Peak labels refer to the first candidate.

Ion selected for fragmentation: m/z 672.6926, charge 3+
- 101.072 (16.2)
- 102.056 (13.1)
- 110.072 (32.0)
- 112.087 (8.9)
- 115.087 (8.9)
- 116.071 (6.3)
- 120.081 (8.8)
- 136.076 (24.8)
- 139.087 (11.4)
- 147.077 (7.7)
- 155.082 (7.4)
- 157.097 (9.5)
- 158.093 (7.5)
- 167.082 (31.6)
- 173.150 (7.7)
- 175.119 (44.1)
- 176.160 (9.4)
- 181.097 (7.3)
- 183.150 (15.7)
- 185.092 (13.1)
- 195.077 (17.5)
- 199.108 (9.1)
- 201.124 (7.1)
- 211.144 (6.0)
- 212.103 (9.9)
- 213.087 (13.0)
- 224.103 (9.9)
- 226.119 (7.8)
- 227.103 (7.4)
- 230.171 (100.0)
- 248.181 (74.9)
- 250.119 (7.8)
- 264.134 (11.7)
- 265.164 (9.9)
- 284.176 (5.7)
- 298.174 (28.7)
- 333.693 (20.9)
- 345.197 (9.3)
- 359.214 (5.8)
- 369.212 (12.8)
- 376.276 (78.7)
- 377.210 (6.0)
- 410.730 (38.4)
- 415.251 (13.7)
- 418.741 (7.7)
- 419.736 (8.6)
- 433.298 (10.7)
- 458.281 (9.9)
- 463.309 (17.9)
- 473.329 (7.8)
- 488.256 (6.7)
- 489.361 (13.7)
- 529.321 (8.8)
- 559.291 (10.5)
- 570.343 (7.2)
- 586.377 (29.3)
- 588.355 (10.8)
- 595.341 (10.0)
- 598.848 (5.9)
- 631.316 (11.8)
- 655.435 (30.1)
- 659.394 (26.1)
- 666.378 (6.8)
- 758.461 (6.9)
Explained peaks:
376.276 → y1 +K(tmt)
489.361 → y2 +L
377.210 → y4^2 +PS(ph)
345.197 → b1 +(tmt)-D
458.281 → b2 +L
595.341 → b3 +H
298.174 → b3^2
666.378 → b4 +A
333.693 → b4^2
369.212 → b5^2 +A
419.736 → b6^2 +T
655.435 → y4-H3PO4
410.730 → b6-H2O^2
110.072 → immonium H
230.171 → whole tag
Possible sequences:
  (tmt)-DLHAATVNPDPS(ph)LK(tmt) (0.95)
Theoretical neutral mass: 2015.0495 Da | Protein's organism: Homo sapiens | Precursor neutral mass: 2015.056 Da | Residues whose order the peaks leave open: V7-D10, P11-S12

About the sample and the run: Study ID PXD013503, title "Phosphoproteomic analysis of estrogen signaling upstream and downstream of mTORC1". Species of origin: Homo sapiens. Sample details: strain: MCF-7; material: cells; mixed conditions: estrogen; estrogen plus rapamycin. Which instrument? Q Exactive.